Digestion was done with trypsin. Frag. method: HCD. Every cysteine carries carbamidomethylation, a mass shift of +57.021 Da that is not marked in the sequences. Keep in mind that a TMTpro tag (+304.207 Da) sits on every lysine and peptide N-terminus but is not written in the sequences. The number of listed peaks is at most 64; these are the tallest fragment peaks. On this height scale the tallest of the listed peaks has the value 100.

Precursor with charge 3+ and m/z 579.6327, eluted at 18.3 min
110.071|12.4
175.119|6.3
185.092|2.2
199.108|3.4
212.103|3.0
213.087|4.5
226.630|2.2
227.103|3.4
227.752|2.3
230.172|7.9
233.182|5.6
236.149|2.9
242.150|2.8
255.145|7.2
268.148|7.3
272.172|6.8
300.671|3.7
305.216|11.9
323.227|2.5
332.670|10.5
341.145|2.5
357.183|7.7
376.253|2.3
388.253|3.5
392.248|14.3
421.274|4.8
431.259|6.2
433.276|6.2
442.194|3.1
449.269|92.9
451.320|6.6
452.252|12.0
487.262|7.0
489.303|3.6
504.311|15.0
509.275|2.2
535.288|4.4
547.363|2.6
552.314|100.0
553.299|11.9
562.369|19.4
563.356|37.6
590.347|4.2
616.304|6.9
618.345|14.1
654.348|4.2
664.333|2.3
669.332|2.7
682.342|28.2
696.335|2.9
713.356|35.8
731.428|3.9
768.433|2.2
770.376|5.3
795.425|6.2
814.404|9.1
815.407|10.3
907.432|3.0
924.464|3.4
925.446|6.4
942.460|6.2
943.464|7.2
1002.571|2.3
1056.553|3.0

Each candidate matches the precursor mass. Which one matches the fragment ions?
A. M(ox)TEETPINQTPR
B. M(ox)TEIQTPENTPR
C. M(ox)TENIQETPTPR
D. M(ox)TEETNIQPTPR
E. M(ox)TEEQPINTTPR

Option: B; peptide: M(ox)TEIQTPENTPR. Matches among the b and y ions: 5 for A, 12 for B, 5 for C, 5 for D and 5 for E.

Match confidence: 0.99
Fragment ions: 175.12 -> y1, 255.15 -> y2-NH3, 272.17 -> y2, 305.22 -> intact tag, 341.15 -> int(PEN), 357.18 -> y6²⁺, 442.19 -> int(TPEN), 452.25 -> b1, 487.26 -> y4, 489.30 -> b2-CH4SO, 535.29 -> b2-H2O, 553.30 -> b2, 616.30 -> y5, 618.35 -> b3-CH4SO, 654.35 -> a3, 664.33 -> b3-H2O, 682.34 -> b3, 696.34 -> y6-NH3, 713.36 -> y6, 731.43 -> b4-CH4SO, 795.43 -> b4, 814.40 -> y7, 942.46 -> y8, 943.46 -> y8 M+1